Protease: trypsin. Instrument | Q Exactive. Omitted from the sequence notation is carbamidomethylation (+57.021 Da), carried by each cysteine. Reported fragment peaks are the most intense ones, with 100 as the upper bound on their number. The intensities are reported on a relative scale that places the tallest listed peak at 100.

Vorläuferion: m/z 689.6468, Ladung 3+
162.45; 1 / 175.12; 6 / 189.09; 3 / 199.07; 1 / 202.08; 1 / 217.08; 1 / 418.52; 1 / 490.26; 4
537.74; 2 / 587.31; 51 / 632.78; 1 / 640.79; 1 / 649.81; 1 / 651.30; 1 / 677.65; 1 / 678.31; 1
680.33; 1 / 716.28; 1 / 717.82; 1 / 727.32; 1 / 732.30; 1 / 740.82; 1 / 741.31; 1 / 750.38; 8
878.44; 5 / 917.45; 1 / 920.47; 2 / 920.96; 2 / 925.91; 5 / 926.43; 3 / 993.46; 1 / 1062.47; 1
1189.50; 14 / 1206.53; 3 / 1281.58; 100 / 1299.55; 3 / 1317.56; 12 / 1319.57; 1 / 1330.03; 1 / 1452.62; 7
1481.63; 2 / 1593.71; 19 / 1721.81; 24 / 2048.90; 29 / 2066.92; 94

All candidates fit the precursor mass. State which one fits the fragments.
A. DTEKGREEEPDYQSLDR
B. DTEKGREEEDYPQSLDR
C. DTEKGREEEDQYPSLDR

The answer is C. b and y ion matches: 8 for A, 10 for B and 13 for C.

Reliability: 99%
Peak identities:
175.12: y1
490.26: y4
587.31: y5
750.38: y6
878.44: y7
993.46: y8
1593.71: y13
1721.81: y14
217.08: b2
537.74: b9(2+)
1189.50: b10
1317.56: b11
740.82: b12(2+)
199.07: b2-H2O
1299.55: b11-H2O
732.30: b12-NH3(2+)
189.09: a2
2066.92: parent